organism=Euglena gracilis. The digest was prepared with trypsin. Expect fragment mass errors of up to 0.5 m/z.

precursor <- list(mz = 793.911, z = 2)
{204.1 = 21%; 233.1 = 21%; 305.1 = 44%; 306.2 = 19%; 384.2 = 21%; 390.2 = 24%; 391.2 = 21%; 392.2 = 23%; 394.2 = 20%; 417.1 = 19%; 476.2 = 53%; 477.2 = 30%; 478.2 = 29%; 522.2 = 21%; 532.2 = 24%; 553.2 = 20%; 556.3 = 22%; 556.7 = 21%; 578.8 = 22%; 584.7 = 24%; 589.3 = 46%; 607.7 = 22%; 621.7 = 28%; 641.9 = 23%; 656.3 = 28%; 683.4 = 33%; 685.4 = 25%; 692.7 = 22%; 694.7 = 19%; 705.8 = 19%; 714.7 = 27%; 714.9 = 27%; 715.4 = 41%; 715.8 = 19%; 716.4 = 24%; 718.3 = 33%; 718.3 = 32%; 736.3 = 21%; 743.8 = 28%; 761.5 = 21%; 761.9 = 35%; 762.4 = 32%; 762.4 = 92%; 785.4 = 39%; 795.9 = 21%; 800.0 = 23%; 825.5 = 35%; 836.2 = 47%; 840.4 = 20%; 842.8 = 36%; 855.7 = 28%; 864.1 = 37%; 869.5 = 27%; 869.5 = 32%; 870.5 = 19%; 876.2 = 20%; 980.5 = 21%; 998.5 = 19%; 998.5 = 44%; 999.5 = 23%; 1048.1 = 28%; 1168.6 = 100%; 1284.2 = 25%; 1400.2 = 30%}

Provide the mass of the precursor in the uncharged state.
1585.807 Da = 2 × (m/z − 1.00728).

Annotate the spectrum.
y11	1168.6
b5	476.2
b6	589.3
y9	998.5
y3	305.1
y13 2+	715.4
b7	718.3
y8	869.5
y9 M+1	999.5
y10 2+	556.3
y9-H2O	980.5
y2	204.1
y8 M+1	870.5

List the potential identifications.
SAM(+15.99)LGLEVQSHITGK (confident)

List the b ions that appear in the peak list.
b5, b6 and b7.

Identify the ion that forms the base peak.
The peak at m/z 1168.6 comes from y11, that is, the last 11 residues (GLEVQSHITGK), charge 1+.

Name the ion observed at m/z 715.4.
Peak m/z 715.4 -> y13 2+: the last 13 residues (MLGLEVQSHITGK), charge 2+.

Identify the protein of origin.
Chloroplast light-harvesting complex I protein (Lhca5, A8HPC6), residues 145 to 159.